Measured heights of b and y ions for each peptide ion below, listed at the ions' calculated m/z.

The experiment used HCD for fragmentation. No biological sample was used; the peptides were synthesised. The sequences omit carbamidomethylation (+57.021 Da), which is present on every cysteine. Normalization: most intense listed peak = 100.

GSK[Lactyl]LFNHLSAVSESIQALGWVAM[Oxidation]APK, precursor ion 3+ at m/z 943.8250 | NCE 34
147.113/40 y1;
244.166/68 y2;
315.203/41 y3;
345.177/30 b3;
458.261/15 b4;
462.238/33 y4;
533.275/54 y5;
564.296/15 b10^2+;
613.830/12 b11^2+;
632.344/41 y6;
818.423/55 y7;
856.431/18 b7;
875.444/100 y8;
969.515/23 b8;
988.528/65 y9;
1056.547/24 b9;
1059.566/41 y10;
1099.566/18 b20^2+;
1127.584/49 b10;
1187.624/34 y11;
1226.653/89 b11;
1313.685/16 b12;
1387.740/14 y13;
1442.727/20 b13

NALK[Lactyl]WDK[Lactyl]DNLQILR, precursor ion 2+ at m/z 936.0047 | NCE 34
175.119/61 y1;
186.087/50 b2;
288.203/20 y2;
299.171/49 b3;
401.287/15 y3;
499.287/13 b4;
529.346/16 y4;
642.430/6 y5;
756.473/46 y6;
871.500/23 y7;
1071.616/48 y8;
1186.643/65 y9;
1372.722/100 y10;
1572.838/22 y11

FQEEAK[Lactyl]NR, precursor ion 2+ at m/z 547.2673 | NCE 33
175.119/19 y1;
276.134/24 b2;
289.162/7 y2;
405.177/4 b3;
489.278/11 y3;
560.315/26 y4;
689.358/29 y5;
818.400/100 y6;
946.459/7 y7

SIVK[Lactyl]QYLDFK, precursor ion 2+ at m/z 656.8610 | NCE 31
147.113/40 y1;
201.123/100 b2;
294.181/56 y2;
300.192/39 b3;
409.208/34 y3;
500.308/5 b4;
507.269/20 y7^2+;
510.274/1 b8^2+;
522.292/20 y4;
556.803/6 y8^2+;
685.356/32 y5;
813.414/33 y6;
1013.530/42 y7;
1112.599/61 y8

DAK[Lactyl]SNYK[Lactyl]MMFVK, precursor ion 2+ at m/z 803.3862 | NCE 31
147.113/100 y1;
187.071/24 b2;
246.181/25 y2;
387.187/92 b3;
393.250/27 y3;
476.225/3 b7^2+;
524.290/35 y4;
588.262/4 b5;
655.331/27 y5;
710.354/8 y10^2+;
751.326/5 b6;
855.447/21 y6;
1018.510/5 y7;
1082.482/3 b8;
1132.553/16 y8;
1219.585/19 y9

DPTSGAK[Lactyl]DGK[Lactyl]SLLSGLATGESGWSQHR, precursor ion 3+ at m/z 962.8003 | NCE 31
175.119/100 y1;
213.087/23 b2;
314.135/28 b3;
357.178/15 y5^2+;
365.174/3 b7^2+;
401.167/19 b4;
429.204/24 y7^2+;
440.236/29 y3;
451.199/1 b9^2+;
458.188/18 b5;
522.236/10 y9^2+;
527.268/28 y4;
551.257/18 b10^2+;
572.760/21 y10^2+;
594.773/6 b11^2+;
608.279/9 y11^2+;
693.331/1 y13^2+;
707.857/10 b13^2+;
713.348/6 y5;
736.847/3 y14^2+;
751.373/6 b14^2+;
779.883/9 b15^2+;
793.390/19 y15^2+;
844.368/6 b8;
857.401/34 y7;
893.448/10 y17^2+;
901.390/8 b9;
922.468/9 b18^2+;
986.444/14 y8;
1022.016/10 y19^2+;
1043.465/39 y9;
1079.530/15 y20^2+;
1144.513/23 y10;
1179.588/13 y21^2+;
1180.566/12 b23^2+;
1188.538/2 b11;
1215.550/24 y11;
1243.617/13 y23^2+;
1287.133/5 y24^2+;
1301.622/5 b12;
1337.657/2 y25^2+;
1356.641/3 b26^2+;
1385.656/12 y13;
1472.688/25 y14

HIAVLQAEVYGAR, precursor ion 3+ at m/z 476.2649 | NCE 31
175.119/47 y1;
233.624/3 y4^2+;
246.156/2 y2;
251.150/29 b2;
267.674/17 b5^2+;
283.158/4 y5^2+;
303.178/25 y3;
322.187/17 b3;
331.703/26 b6^2+;
367.221/7 b7^2+;
383.198/1 y7^2+;
421.256/100 b4;
431.743/4 b8^2+;
447.227/1 y8^2+;
466.241/96 y4;
481.277/4 b9^2+;
534.340/46 b5;
565.309/54 y5;
645.364/1 y12^2+;
662.398/27 b6;
694.352/36 y6;
733.436/5 b7;
765.389/46 y7;
862.478/22 b8;
893.448/3 y8;
961.547/1 b9